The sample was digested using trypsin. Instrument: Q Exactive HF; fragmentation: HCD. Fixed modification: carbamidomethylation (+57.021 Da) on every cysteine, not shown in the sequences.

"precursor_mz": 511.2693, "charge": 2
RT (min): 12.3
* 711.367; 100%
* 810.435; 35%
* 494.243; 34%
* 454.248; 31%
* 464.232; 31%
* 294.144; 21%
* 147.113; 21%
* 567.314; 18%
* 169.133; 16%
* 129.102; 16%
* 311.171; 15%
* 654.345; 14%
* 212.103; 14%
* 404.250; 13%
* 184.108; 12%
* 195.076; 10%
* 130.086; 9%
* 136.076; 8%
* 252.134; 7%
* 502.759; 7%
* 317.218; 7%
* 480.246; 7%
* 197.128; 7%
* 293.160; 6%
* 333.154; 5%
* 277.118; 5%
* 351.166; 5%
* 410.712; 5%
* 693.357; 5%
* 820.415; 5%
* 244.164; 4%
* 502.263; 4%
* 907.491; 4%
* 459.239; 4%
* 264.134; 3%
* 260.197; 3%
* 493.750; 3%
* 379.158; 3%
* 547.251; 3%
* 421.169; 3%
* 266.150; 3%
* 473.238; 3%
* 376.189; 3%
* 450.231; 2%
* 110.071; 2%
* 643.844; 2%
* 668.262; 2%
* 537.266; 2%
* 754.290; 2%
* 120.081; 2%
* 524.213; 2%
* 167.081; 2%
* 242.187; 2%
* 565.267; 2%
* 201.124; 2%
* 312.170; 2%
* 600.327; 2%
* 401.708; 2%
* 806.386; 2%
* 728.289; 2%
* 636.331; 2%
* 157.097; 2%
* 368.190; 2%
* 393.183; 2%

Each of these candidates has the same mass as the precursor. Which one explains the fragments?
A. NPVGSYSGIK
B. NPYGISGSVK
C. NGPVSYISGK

Option A.

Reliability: 99%
Fragment assignments: 147.113 (y1+), 260.197 (y2+), 317.218 (y3+), 404.250 (y4+), 567.314 (y5+), 654.345 (y6+), 711.367 (y7+), 810.435 (y8+), 907.491 (y9+), 454.248 (y9++), 212.103 (b2+), 311.171 (b3+), 368.190 (b4+), 129.102 (y1-H2O+), 130.086 (y1-NH3+), 242.187 (y2-H2O+), 636.331 (y6-H2O+), 693.357 (y7-H2O+), 195.076 (b2-NH3+), 293.160 (b3-H2O+), 294.144 (b3-NH3+), 351.166 (b4-NH3+), 184.108 (a2+), 502.263 (p-H2O++), 502.759 (p-NH3++), 157.097 (int(VG)), 169.133 (int(PV-CO)), 197.128 (int(PV)), 136.076 (imm(Y))